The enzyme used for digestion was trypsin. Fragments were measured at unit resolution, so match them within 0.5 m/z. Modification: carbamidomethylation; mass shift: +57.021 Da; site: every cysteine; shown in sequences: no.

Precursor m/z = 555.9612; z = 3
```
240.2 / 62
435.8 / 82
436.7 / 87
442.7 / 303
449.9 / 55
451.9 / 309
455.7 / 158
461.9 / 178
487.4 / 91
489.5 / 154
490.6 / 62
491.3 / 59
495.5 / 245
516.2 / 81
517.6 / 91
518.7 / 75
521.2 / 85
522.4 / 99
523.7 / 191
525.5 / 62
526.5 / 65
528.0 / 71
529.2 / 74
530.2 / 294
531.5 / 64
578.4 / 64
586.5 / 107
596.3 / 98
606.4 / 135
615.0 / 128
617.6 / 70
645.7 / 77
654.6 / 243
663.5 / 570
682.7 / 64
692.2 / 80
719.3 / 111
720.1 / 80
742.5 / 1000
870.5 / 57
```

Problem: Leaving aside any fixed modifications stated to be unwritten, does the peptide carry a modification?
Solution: Yes. To be listed: cyclisation to pyroglutamate on the N-terminus.

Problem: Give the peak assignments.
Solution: 606.4 y6; 451.9 y9++; 487.4 y10++; 586.5 y12++; 615.0 y13++; 663.5 y14++; 442.7 y14+++; 692.2 y15++; 461.9 y15+++; 742.5 y16++; 596.3 b7; 491.3 y5-H2O; 654.6 y14-H2O++; 495.5 y16+++ or b6

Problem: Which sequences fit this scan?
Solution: [-17.0265]-QATGPGTPAPAKPGPHAK (99%)

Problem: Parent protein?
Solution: Voltage-dependent T-type calcium channel subunit alpha (Cacna1i, E9Q7P2, Mus musculus), residues 463 to 480.

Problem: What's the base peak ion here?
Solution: m/z 742.5 corresponds to y16++, i.e. the last 16 residues (TGPGTPAPAKPGPHAK), charge 2+.

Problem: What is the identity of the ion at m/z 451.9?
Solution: Ion y9++ is the peak at m/z 451.9: the last 9 residues (PAKPGPHAK), charge 2+.